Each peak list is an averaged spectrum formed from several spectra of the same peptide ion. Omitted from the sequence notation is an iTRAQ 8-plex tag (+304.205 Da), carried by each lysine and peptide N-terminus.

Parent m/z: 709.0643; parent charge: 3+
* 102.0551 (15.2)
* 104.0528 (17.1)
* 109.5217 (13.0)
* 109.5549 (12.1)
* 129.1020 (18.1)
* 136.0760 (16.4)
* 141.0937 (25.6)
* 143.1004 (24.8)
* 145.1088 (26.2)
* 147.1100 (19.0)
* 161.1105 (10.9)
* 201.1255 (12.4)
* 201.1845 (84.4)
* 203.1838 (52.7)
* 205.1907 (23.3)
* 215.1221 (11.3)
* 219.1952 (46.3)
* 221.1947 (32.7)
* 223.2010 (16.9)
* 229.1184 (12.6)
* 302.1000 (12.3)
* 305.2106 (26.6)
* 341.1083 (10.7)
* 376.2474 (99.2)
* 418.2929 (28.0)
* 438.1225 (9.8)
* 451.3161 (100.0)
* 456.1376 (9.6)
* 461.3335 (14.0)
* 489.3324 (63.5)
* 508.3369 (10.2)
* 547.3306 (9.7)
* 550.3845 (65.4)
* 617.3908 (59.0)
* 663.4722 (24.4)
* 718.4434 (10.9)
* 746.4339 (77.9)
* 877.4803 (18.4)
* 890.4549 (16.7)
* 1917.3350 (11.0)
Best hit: ALQEMGNGEDLLVK
Estimated probability: 0.99
Monoisotopic mass: 2124.1710 Da; Share of listed intensity explained: 54%
Annotated peaks: 102.06 immonium E | 104.05 immonium M | 201.13 int(DL-CO) | 229.12 int(DL) | 302.10 int(GED) | 305.21 whole tag | 376.25 b1 | 451.32 y1 | 461.33 a2 | 489.33 b2 | 550.38 y2 | 617.39 b3 | 663.47 y3 | 718.44 a4 | 746.43 b4 | 877.48 b5

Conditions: The sample was obtained from Arabidopsis thaliana. Fragmentation = HCD.